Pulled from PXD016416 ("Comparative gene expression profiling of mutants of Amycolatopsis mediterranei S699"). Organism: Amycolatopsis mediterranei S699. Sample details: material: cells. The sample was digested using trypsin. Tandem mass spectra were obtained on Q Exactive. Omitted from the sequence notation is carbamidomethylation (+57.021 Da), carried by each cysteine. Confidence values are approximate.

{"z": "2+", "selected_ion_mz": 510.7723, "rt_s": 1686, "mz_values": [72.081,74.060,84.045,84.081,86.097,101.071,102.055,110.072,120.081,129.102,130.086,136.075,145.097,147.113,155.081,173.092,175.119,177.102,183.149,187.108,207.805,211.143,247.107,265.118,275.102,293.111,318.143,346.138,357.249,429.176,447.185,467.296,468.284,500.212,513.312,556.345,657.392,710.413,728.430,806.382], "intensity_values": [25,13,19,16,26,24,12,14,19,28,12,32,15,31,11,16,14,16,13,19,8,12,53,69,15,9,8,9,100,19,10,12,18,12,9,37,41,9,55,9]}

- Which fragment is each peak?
  y(1) at 147.113, y(3) at 357.249, y(5) at 556.345, y(6) at 657.392, y(7) at 728.430, b(2) at 293.111, y(1)-H2O at 129.102, y(1)-NH3 at 130.086, y(4)-H2O at 467.296, y(4)-NH3 at 468.284, y(7)-H2O at 710.413, b(2)-H2O at 275.102, b(3)-H2O at 346.138, b(4)-H2O at 447.185, a(1) at 102.055, a(2) at 265.118, int(AT-CO) at 145.097, int(AT-H2O) at 155.081, int(AT) at 173.092, int(PL-CO) at 183.149, int(PL) at 211.143, Imm-T at 74.060, Imm-E-H2O at 84.045, Imm-K-NH3 at 84.081, Imm-L/I at 86.097, Imm-Q at 101.071, Imm-Y at 136.075

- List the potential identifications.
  {"EYATAQPLK": "99%"}

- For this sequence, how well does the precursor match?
  Theoretical m/z 510.7717; mass error +1.3 ppm.

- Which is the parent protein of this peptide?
  Adenosylhomocysteinase (ahcY, A0A9R0UAE2), residues 44 to 52.